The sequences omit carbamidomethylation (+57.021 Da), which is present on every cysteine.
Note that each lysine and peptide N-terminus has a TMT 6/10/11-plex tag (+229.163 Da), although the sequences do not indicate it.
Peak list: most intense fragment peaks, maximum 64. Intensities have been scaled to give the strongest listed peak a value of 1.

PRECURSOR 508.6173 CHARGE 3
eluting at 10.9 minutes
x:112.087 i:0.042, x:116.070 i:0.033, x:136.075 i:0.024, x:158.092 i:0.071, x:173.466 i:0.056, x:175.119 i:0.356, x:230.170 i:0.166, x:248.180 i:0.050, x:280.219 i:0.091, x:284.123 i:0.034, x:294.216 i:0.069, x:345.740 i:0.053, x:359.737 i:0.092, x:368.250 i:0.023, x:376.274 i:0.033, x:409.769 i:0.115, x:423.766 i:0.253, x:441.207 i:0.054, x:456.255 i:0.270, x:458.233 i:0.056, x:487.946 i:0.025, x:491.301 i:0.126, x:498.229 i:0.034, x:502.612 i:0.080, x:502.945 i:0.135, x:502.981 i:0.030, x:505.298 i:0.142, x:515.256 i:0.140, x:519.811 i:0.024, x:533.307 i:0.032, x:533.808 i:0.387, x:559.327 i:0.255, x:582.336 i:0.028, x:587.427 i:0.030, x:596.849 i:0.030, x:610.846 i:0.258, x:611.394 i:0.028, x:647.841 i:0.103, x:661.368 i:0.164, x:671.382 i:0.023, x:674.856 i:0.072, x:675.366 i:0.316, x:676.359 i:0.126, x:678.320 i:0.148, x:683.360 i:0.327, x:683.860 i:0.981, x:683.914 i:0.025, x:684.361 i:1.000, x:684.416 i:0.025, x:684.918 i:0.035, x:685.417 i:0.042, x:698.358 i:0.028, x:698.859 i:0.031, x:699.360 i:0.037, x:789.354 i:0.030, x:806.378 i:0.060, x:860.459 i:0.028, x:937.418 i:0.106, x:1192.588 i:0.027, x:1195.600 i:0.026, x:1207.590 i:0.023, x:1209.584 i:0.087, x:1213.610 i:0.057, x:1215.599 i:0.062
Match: KMQYGPGER [high, 99%]
Calculated monoisotopic mass: 1522.8332 Da | Backbone bonds with an ion: 8 of 8 | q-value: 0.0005 | Protein match: Saccharopine dehydrogenase [NADP(+), L-glutamate-forming] (CTHT_0065790, G0SGC1) | Location: 350-358 | Measured neutral mass: 1522.830 Da | Order not fixed by the main ion series: none
Labelled peaks: 533.81 [b5²⁺] | 175.12 [y1] | 675.37 [b8²⁺] | 610.85 [b7²⁺] | 423.77 [b3²⁺] | 230.17 [cleaved tag] | 678.32 [y6] | 505.30 [b4²⁺] | 515.26 [y5] | 502.95 [precursor-NH3³⁺] | 937.42 [y8] | 359.74 [b2²⁺] | 502.61 [precursor-H2O³⁺] | 158.09 [y1-NH3] | 294.22 [b1²⁺] | 806.38 [y7] | 458.23 [y4] | 441.21 [y4-NH3] | 112.09 [Imm-R-NH3] | 498.23 [y5-NH3] | 284.12 [internal PGE] | 587.43 [b1] | 789.35 [y7-NH3] | 582.34 [b6²⁺] | 136.08 [Imm-Y]

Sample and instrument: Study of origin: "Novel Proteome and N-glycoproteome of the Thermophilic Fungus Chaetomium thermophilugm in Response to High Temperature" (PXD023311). Species: Thermochaetoides thermophila. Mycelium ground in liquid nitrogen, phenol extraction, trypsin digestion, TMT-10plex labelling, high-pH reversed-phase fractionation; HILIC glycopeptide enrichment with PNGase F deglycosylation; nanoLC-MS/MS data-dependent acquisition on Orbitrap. The sample: strain: CGMCC 3.17990; material: mycelium; medium: CCM medium; time: 3 days growth; temperature: 30, 50 and 55 °C mixed in one TMT set; fraction: 16. Protein digestion was performed with trypsin. Acquired on Q Exactive Plus with HCD.